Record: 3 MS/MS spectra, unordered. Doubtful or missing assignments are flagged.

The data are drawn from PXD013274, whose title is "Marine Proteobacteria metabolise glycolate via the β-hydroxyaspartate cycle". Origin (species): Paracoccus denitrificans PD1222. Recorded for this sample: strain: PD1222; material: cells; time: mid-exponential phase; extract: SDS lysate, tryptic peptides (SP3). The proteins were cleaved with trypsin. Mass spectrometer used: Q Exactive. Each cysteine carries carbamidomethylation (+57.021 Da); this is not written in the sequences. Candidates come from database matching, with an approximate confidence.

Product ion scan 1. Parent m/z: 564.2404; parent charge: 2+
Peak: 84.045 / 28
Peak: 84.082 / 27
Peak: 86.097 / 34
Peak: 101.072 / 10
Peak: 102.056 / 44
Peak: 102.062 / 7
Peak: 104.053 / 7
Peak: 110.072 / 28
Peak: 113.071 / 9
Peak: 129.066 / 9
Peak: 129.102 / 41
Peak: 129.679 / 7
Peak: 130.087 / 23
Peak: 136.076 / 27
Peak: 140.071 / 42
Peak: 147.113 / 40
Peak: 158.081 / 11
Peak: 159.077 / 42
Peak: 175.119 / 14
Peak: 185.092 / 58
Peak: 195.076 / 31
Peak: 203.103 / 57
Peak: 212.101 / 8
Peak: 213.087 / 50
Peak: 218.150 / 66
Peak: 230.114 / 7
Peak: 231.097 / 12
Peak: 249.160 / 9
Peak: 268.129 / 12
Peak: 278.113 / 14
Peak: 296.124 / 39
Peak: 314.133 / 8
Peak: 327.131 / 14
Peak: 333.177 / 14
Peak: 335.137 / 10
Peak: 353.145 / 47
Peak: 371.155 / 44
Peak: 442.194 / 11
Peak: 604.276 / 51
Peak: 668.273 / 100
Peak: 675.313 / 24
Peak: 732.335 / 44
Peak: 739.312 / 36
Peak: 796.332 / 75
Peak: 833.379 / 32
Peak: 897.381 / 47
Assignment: ETTGAGMM(ox)DAK (confidence 50%) or ETTGAGM(ox)MDAK (confidence 50%)
These differ only in where the modification sits.
Protein's organism: Paracoccus denitrificans
Peaks accounted for under the best match: 84.05 = imm E-H2O, 84.08 = imm K-NH3, 101.07 = int(GA-CO), 102.06 = a1+, 104.05 = imm M, 129.07 = int(GA), 129.10 = y1-H2O+, 130.09 = y1-NH3+, 147.11 = y1+, 159.08 = int(TG), 203.10 = a2+, 212.10 = int(TGA-H2O), 213.09 = b2-H2O+, 218.15 = y2+, 230.11 = int(TGA), 231.10 = b2+, 314.13 = b3-H2O+, 333.18 = y3+, 371.16 = b4-H2O+, 442.19 = b5-H2O+, 604.28 = y6-CH4SO+, 668.27 = y6+, 675.31 = y7-CH4SO+, 732.34 = y8-CH4SO+, 739.31 = y7+, 796.33 = y8+, 833.38 = y9-CH4SO+, 897.38 = y9+

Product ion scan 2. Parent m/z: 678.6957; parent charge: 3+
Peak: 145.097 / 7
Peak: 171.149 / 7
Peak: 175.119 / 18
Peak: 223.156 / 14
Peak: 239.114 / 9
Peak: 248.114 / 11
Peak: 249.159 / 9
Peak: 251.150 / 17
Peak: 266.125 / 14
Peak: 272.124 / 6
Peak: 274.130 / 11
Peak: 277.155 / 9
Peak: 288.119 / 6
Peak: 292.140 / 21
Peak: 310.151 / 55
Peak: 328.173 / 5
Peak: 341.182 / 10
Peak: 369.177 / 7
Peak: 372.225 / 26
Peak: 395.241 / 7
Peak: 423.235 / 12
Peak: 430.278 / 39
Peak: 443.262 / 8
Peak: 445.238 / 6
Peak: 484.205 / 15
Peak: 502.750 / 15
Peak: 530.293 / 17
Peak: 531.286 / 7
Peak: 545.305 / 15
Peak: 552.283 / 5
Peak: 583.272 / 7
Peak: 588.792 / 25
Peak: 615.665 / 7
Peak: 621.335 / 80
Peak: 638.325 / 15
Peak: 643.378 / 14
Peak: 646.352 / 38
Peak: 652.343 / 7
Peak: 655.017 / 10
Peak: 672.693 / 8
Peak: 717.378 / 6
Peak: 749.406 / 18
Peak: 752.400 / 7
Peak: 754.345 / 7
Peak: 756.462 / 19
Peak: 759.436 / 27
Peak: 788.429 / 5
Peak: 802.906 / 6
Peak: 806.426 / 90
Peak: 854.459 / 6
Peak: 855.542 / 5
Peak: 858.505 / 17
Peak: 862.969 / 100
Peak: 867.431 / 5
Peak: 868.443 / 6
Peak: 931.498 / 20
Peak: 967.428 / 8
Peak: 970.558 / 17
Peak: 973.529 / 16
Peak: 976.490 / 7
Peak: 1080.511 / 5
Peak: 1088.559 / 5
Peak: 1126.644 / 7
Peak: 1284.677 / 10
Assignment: ATHLNGRPVDDVLTDAIAR (confidence 99%)
Error: -0.1 ppm
Bond coverage: 14 of 18
Protein's organism: Paracoccus denitrificans
Peaks accounted for: 145.10 = a2+, 175.12 = y1+, 223.16 = int(HL-CO), 239.11 = int(TH), 251.15 = int(HL), 292.14 = b3-H2O+, 310.15 = b3+, 328.17 = int(NGR), 395.24 = a4+, 423.24 = b4+, 430.28 = y4+, 545.31 = y5+, 588.79 = b11++, 621.34 = y17+++, 638.33 = b12++, 646.35 = y6+, 655.02 = y18+++, 672.69 = parent-H2O+++, 749.41 = y14++, 759.44 = y7+, 802.91 = b15++, 806.43 = y15++, 854.46 = y16-NH3++, 858.51 = y8+, 862.97 = y16++, 931.50 = y17++, 973.53 = y9+, 1088.56 = y10+, 1284.68 = y12+
Apparently also in the isolation window: ETGVDVLISAPQK (2+), giving 288.12 = b3+, 372.23 = y3+, 443.26 = y4+, 530.29 = y5+, 643.38 = y6+, 756.46 = y7+, 970.56 = y9+, 1126.64 = y11+

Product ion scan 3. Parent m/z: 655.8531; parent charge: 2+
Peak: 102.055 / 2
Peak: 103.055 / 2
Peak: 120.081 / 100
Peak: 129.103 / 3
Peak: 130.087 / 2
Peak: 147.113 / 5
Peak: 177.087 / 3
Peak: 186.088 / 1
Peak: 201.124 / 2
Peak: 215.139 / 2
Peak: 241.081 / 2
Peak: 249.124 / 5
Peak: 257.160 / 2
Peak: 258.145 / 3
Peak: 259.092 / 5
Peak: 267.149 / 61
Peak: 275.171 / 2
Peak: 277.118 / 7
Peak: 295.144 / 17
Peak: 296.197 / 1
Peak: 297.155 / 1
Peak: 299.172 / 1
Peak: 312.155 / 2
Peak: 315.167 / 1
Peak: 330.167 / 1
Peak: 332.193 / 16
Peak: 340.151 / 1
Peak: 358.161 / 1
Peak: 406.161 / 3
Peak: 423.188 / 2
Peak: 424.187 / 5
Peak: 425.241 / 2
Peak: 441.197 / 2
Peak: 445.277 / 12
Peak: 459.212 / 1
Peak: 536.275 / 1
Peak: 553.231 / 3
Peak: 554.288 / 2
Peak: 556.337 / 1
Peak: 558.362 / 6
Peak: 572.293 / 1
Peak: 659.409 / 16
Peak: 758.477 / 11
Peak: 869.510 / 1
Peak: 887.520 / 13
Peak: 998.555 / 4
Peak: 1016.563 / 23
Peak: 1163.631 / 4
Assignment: FFEEVTLLGQK (confidence 99%)
Error: -0.1 ppm
Bond coverage: 10 of 10
Protein's organism: Paracoccus denitrificans
Peaks accounted for: 102.06 = imm E, 120.08 = imm F, 129.10 = y1-H2O+, 130.09 = y1-NH3+, 147.11 = y1+, 186.09 = int(GQ), 201.12 = int(VT), 215.14 = int(TL), 241.08 = int(EE-H2O), 249.12 = int(FE-CO), 257.16 = y2-H2O+, 258.15 = y2-NH3+, 259.09 = int(EE), 267.15 = a2+, 275.17 = y2+, 277.12 = int(FE), 295.14 = b2+, 299.17 = int(LGQ), 312.16 = int(EVT-H2O), 315.17 = y3-NH3+, 330.17 = int(EVT), 332.19 = y3+, 340.15 = int(EEV-H2O), 358.16 = int(EEV), 406.16 = int(FEE), 424.19 = b3+, 445.28 = y4+, 459.21 = int(EEVT), 553.23 = b4+, 558.36 = y5+, 659.41 = y6+, 758.48 = y7+, 869.51 = y8-H2O+, 887.52 = y8+, 998.56 = y9-H2O+, 1016.56 = y9+, 1163.63 = y10+